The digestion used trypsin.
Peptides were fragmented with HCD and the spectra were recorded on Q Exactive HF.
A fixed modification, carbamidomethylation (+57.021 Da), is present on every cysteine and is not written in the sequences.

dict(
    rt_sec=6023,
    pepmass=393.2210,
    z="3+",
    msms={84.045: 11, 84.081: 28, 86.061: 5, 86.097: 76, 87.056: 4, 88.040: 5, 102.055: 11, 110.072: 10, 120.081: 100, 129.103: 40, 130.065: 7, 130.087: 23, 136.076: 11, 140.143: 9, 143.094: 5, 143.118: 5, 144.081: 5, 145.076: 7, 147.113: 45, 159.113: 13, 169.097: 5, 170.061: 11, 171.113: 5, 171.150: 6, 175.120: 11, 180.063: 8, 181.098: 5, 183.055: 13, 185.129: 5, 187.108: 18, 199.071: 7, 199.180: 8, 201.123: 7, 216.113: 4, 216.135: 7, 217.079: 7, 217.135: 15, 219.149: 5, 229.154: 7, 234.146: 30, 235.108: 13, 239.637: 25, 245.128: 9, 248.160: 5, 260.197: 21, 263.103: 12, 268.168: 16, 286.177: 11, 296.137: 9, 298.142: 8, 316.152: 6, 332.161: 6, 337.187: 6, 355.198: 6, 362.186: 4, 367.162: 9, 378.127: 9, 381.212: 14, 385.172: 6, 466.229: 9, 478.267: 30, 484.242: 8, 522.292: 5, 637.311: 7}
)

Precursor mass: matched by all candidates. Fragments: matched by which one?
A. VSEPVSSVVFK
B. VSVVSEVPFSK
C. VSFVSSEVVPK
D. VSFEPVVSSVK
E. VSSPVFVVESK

Option B. Tally of matched b and y ions: 3 for A, 7 for B, 3 for C, 2 for D and 3 for E.

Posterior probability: 99%
Peak labels: 84.05 is imm E-H2O | 84.08 is imm K-NH3 | 102.06 is imm E | 120.08 is imm F | 129.10 is y1-H2O | 130.09 is y1-NH3 | 147.11 is y1 | 159.11 is a2 | 169.10 is b2-H2O | 187.11 is b2 | 216.14 is y2-H2O | 234.15 is y2 | 239.64 is y4++ | 268.17 is b3-H2O | 286.18 is b3 | 298.14 is VSE-H2O internal | 316.15 is VSE internal | 332.16 is PFS internal | 381.21 is y3 | 478.27 is y4